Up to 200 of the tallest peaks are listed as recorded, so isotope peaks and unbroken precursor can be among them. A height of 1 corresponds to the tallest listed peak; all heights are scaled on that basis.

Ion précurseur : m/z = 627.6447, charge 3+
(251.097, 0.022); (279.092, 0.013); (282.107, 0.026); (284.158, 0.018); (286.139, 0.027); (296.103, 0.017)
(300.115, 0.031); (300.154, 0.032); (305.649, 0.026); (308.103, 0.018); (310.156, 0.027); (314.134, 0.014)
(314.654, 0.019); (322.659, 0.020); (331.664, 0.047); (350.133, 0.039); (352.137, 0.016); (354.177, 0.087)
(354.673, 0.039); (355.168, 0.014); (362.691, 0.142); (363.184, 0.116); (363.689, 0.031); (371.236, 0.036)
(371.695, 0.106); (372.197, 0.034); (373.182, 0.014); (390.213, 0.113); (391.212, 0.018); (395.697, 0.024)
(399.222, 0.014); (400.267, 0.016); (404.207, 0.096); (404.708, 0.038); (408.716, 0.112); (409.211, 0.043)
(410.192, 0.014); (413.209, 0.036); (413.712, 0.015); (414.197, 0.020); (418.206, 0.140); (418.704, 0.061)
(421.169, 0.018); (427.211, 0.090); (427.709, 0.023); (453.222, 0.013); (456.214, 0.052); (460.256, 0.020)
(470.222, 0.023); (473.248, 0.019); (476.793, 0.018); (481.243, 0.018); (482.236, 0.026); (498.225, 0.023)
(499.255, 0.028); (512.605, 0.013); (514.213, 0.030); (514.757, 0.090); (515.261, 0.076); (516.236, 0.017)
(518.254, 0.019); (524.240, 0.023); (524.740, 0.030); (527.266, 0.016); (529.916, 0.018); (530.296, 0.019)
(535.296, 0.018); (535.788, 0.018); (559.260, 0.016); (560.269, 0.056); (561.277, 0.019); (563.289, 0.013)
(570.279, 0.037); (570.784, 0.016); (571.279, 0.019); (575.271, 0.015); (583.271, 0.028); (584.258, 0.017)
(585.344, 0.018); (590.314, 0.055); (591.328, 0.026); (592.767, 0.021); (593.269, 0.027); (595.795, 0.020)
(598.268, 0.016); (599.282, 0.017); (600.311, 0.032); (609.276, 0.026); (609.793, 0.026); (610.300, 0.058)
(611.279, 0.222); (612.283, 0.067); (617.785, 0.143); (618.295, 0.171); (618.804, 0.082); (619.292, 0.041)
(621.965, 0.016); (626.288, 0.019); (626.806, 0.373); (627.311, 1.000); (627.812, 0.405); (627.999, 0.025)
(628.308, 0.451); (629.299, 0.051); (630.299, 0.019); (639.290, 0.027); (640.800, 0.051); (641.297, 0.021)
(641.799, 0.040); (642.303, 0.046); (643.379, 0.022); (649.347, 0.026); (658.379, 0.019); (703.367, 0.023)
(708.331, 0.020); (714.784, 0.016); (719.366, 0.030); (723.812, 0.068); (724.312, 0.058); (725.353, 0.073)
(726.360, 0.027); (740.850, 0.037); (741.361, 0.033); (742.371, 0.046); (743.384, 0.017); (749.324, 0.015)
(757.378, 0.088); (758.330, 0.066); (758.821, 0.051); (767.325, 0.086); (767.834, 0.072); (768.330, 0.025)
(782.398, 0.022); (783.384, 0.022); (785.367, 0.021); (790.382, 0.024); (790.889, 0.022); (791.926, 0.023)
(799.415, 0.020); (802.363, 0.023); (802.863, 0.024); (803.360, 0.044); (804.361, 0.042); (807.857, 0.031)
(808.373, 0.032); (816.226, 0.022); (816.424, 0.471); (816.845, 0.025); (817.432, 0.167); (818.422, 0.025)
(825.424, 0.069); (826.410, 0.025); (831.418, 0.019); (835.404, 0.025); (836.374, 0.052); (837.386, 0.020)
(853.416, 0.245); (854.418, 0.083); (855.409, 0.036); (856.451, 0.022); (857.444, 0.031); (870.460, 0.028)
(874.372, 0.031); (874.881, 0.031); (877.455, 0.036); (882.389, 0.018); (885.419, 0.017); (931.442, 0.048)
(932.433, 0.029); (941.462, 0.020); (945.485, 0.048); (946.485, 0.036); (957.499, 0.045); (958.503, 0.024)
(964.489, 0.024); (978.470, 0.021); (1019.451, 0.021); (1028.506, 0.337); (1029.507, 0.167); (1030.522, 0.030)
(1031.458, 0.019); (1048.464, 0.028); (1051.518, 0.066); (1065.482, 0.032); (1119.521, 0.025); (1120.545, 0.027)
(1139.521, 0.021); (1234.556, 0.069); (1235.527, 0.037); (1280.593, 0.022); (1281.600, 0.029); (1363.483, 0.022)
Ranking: {"QVRDEPQPDPESIWK(+57.02)": 0.20, "QVRDEPQPDPE(+57.02)SIWK": 0.10}
Peak labels (first sequence):
- y2, 390.213
- y5, 719.366
- y6, 816.424
- y6 2+, 408.716
- y7, 931.442
- y8, 1028.506
- y8 2+, 514.757
- b4, 499.255
- b5 2+, 314.654
- b6, 725.353
- b6 2+, 363.184
- b7, 853.416
- b7 2+, 427.211
- b9, 1065.482
- y2-NH3, 373.182
- y9-NH3, 1139.521
- y9-NH3 2+, 570.279
- y10-H2O 2+, 618.295
- b4-H2O, 481.243
- b4-NH3, 482.236
- b5-H2O, 610.300
- b5-NH3, 611.279
- b5-H2O 2+, 305.649
- b6-NH3, 708.331
- b6-H2O 2+, 354.177
- b6-NH3 2+, 354.673
- b7-H2O, 835.404
- b7-NH3, 836.374
- b7-H2O 2+, 418.206
- b9-NH3, 1048.464
- b9-H2O 2+, 524.240
- b9-NH3 2+, 524.740
- a7, 825.424
- parent-NH3 3+, 621.965
- int(PES), 314.134
- b7-H2O 2+ isotope, 418.704
- b7 2+ isotope, 427.709
- y8 2+ isotope, 515.261
- y9-NH3 2+ isotope, 570.784
- b5-NH3 isotope, 612.283
- b6 isotope, 726.360
- y6 isotope, 817.432
- b7 isotope, 854.418
- y8 isotope, 1029.507

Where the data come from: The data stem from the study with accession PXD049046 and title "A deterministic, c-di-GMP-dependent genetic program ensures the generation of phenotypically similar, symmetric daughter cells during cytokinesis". Species sampled: Myxococcus xanthus. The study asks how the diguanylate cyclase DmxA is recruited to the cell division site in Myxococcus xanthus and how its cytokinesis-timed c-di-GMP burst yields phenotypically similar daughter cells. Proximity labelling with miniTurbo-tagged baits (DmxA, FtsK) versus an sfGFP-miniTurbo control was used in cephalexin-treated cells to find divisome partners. The sample: material: cells; treatment: biotin 100 µM and cephalexin 35 µg/ml; time: 4 h; medium: 1% CTT liquid medium; extract: streptavidin enrichment of biotinylated proteins, on-bead tryptic digest. The digest was prepared with trypsin. The measurements used Orbitrap Exploris 480 as the mass spectrometer and HCD for fragmentation.